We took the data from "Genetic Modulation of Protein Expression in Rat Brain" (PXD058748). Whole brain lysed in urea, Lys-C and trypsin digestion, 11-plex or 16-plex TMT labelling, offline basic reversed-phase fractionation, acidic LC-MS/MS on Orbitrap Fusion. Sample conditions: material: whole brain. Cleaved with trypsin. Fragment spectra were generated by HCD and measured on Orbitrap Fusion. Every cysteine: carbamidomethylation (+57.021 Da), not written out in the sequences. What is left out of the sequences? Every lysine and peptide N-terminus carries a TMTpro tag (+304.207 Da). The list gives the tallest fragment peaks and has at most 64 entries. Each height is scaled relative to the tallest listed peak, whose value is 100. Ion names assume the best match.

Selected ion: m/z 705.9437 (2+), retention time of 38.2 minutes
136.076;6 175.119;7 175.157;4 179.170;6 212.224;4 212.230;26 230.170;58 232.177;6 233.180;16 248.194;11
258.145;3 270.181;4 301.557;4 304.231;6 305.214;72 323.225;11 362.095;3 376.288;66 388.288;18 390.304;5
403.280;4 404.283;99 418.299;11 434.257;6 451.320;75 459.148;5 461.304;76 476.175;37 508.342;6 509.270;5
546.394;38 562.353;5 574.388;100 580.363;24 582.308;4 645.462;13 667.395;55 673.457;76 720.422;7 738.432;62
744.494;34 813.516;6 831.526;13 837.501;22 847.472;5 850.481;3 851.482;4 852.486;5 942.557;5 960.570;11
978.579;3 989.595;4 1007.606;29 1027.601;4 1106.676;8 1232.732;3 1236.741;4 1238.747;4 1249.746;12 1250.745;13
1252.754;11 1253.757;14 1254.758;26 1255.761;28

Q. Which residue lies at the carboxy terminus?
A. The residue is lysine (K).

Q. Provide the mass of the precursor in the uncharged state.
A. First m/z − 1.00728, then × 2: 1409.873 Da.

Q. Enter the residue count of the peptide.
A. Length: 8 residues.

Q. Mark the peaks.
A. {"y1": 451.320, "y2": 580.363, "y3": 667.395, "y4": 738.432, "y5": 837.501, "y7": 1007.606, "b1": 404.283, "b2": 461.304, "b3": 574.388, "b4": 673.457, "b5": 744.494, "b6": 831.526, "b7": 960.570, "y2-H2O": 562.353, "y4-H2O": 720.422, "y7-H2O": 989.595, "b6-H2O": 813.516, "b7-H2O": 942.557, "a1": 376.288, "a3": 546.394, "a4": 645.462, "internal VAS": 258.145, "internal GLV": 270.181, "whole tag": 305.214}

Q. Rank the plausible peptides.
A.
1) VGLVASEK, probability 99%